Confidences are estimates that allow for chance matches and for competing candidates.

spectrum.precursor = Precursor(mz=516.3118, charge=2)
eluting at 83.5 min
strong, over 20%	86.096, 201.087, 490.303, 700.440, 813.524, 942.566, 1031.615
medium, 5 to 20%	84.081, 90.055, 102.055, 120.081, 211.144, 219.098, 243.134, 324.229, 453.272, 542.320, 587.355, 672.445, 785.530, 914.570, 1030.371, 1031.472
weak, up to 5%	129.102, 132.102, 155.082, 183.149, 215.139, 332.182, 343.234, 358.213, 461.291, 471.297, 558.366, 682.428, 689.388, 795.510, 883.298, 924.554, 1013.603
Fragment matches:
84.081: imm(K-NH3)
86.096: imm(L/I)
90.055: y1
102.055: imm(E)
120.081: imm(F)
183.149: int. PL-CO
201.087: y2-H2O
211.144: int. PL
215.139: int. TL
219.098: y2
243.134: int. IE
324.229: int. PLI
332.182: y3
343.234: b3
358.213: int. LFP
453.272: int. PLIE
471.297: int. LFPL
490.303: b4
542.320: y5
587.355: b5
672.445: a6
682.428: b6-H2O
689.388: y6
700.440: b6
785.530: a7
795.510: b7-H2O
813.524: b7
914.570: a8
924.554: b8-H2O
942.566: b8
1031.615: prec
Likeliest peptide: KTLFPLIEA (0.99)
Modifications: none; Error: +2.7 ppm; Bonds covered: 6 of 8; Protein: X-ray repair cross-complementing protein 5 (XRCC5, P13010); Protein positions: 534-542

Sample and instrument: Sampled organism(s): Homo sapiens. Conditions of this sample: run type: fraction series; strain: SK-N-MC expressing HLA-A*02:01; material: cells; health: Ewing sarcoma; treatment: untreated; extract: HLA class I peptides (bb7.2 immunoprecipitation); fraction: 4. The peptides were not produced by a protease digestion step. Instrument = Orbitrap Fusion.